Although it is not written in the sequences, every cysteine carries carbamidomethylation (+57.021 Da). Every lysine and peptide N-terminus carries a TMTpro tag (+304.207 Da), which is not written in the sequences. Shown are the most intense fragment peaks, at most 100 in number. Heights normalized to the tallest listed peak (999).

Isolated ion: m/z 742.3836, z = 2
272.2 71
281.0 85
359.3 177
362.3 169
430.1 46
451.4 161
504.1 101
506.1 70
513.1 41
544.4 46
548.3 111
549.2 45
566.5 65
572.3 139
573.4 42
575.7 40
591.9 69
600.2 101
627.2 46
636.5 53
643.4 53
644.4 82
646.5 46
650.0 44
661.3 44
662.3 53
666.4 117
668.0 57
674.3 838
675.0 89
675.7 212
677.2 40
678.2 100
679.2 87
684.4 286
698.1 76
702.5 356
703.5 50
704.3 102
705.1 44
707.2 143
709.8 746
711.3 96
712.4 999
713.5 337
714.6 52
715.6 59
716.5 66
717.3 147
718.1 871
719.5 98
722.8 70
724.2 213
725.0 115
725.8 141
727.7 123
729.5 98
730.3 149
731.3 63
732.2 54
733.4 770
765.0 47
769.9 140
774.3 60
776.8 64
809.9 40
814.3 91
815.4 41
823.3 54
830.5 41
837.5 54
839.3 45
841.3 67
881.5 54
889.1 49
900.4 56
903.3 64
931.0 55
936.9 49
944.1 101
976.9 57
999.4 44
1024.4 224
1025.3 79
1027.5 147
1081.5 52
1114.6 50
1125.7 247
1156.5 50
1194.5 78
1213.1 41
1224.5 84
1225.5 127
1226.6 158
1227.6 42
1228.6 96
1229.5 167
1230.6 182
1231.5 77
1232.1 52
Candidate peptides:
- GPLAS(ph)PAFSPR 0.99
Mods: phosphorylation on S5
Calculated monoisotopic mass: 1482.7557 Da
Precursor error: -2.0 ppm
Intensity explained: 33%
Backbone bonds with an ion: 6 of 10
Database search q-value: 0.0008
Taxon: Mus musculus
Measured neutral mass: 1482.753 Da
Fragment annotation:
272.2 → y2
359.3 → y3
362.3 → b1
544.4 → a3
572.3 → b3
573.4 → b3 M+1
643.4 → b4
674.3 → y6
712.4 → b5-H3PO4
713.5 → b5-H3PO4 M+1
733.4 → precursor-H2O++
814.3 → y8-H3PO4
815.4 → y8-H3PO4 M+1
841.3 → y7
1027.5 → b8-H3PO4
1114.6 → b9-H3PO4
1125.7 → b8

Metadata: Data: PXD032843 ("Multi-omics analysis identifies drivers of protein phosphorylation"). The sample was taken from Mus musculus. Recorded for this sample: strain: Collaborative Cross strains (mixed in multiplex); material: kidney; treatment: fasted 6 hours; extract: Fe-NTA phosphopeptide enrichment; multiplexed samples: male and female mice of 58 Collaborative Cross strains plus pooled reference. Digestion: trypsin. MS2 fragmentation method: CID. Fragment tolerance: 0.5 m/z.